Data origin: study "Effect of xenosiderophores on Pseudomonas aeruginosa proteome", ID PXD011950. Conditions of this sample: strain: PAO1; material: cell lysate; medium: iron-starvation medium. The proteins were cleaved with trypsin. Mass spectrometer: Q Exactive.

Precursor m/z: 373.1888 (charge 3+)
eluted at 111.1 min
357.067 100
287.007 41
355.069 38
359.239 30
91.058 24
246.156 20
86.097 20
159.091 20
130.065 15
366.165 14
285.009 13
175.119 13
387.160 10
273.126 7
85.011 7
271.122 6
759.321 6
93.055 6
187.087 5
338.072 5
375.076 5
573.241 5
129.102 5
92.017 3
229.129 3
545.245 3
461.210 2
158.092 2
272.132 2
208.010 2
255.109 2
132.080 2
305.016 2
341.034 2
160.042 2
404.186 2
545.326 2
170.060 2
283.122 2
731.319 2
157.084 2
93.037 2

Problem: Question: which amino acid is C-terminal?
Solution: Arginine [R].

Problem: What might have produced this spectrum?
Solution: DRDWWLAR - high, 99%

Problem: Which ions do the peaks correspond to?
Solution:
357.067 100 none
287.007 41 none
355.069 38 none
359.239 30 y3
91.058 24 none
246.156 20 y2
86.097 20 imm(L/I)
159.091 20 imm(W)
130.065 15 none
366.165 14 none
285.009 13 none
175.119 13 y1
387.160 10 b3
273.126 7 none
85.011 7 none
271.122 6 none
759.321 6 b5
93.055 6 none
187.087 5 none
338.072 5 none
375.076 5 none
573.241 5 b4
129.102 5 none
92.017 3 none
229.129 3 y2-NH3
545.245 3 a4
461.210 2 none
158.092 2 y1-NH3
272.132 2 b2
208.010 2 none
255.109 2 b2-NH3
132.080 2 none
305.016 2 none
341.034 2 none
160.042 2 none
404.186 2 none
545.326 2 y4
170.060 2 none
283.122 2 none
731.319 2 a5
157.084 2 none
93.037 2 none

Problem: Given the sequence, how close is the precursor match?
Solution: Calc. m/z 373.1894, error -1.7 ppm.

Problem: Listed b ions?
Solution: b2, b3, b4 and b5.

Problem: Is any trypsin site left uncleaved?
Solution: 1 skipped, after R2.

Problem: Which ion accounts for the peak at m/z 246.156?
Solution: The identity of the m/z 246.156 peak is y2: the last 2 residues (AR), charge 1+.